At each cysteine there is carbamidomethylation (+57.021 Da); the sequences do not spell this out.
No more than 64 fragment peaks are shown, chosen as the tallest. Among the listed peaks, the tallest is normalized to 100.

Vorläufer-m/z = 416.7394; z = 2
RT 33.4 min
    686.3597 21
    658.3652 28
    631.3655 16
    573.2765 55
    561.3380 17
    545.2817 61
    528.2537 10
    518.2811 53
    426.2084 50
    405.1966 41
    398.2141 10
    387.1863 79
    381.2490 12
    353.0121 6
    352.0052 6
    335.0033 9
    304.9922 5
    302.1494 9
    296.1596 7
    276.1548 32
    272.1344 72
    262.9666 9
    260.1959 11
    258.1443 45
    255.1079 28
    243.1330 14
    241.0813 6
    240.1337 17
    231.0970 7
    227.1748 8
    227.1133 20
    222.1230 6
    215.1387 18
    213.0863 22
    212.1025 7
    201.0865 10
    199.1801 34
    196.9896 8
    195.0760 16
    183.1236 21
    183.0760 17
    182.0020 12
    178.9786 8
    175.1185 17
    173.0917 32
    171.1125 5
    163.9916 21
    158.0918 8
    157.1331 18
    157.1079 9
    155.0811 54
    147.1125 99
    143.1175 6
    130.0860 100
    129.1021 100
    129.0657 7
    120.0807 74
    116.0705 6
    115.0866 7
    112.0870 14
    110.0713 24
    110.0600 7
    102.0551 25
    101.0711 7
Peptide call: RDPGFLK (prob. 90%)
PTMs: none | Calculated mass: 831.4603 Da | Precursor error: +4.8 ppm | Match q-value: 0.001 | From protein: Prohibitin (bma-phb-2, A0A0K0IZY5) | Protein positions: 236-242 | Species: Brugia malayi | Order taken from the database: R1-D2, P3-G4
Interpreted peaks:
    686.3597 21 b6
    658.3652 28 a6
    631.3655 16 ?
    573.2765 55 b5
    561.3380 17 y5
    545.2817 61 a5
    528.2537 10 ?
    518.2811 53 ?
    426.2084 50 b4
    405.1966 41 ?
    398.2141 10 a4
    387.1863 79 ?
    381.2490 12 ?
    353.0121 6 ?
    352.0052 6 ?
    335.0033 9 ?
    304.9922 5 ?
    302.1494 9 internal PGF
    296.1596 7 ?
    276.1548 32 ?
    272.1344 72 b2
    262.9666 9 ?
    260.1959 11 y2
    258.1443 45 ?
    255.1079 28 b2-NH3
    243.1330 14 ?
    241.0813 6 ?
    240.1337 17 ?
    231.0970 7 ?
    227.1748 8 ?
    227.1133 20 ?
    222.1230 6 ?
    215.1387 18 ?
    213.0863 22 ?
    212.1025 7 ?
    201.0865 10 ?
    199.1801 34 ?
    196.9896 8 ?
    195.0760 16 ?
    183.1236 21 ?
    183.0760 17 ?
    182.0020 12 ?
    178.9786 8 ?
    175.1185 17 ?
    173.0917 32 ?
    171.1125 5 ?
    163.9916 21 ?
    158.0918 8 ?
    157.1331 18 ?
    157.1079 9 ?
    155.0811 54 ?
    147.1125 99 y1
    143.1175 6 ?
    130.0860 100 y1-NH3
    129.1021 100 y1-H2O
    129.0657 7 ?
    120.0807 74 imm F
    116.0705 6 ?
    115.0866 7 ?
    112.0870 14 imm R-NH3
    110.0713 24 ?
    110.0600 7 ?
    102.0551 25 ?
    101.0711 7 ?

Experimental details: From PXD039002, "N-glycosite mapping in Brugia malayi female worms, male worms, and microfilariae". The sample analysed here came from Brugia malayi. Sample details: material: microfilariae; time: microfilariae; treatment: PNGase F deglycosylation in 18O water; extract: total tryptic peptides (no enrichment). Digestion was done with trypsin. Data were collected with HCD fragmentation on Q Exactive.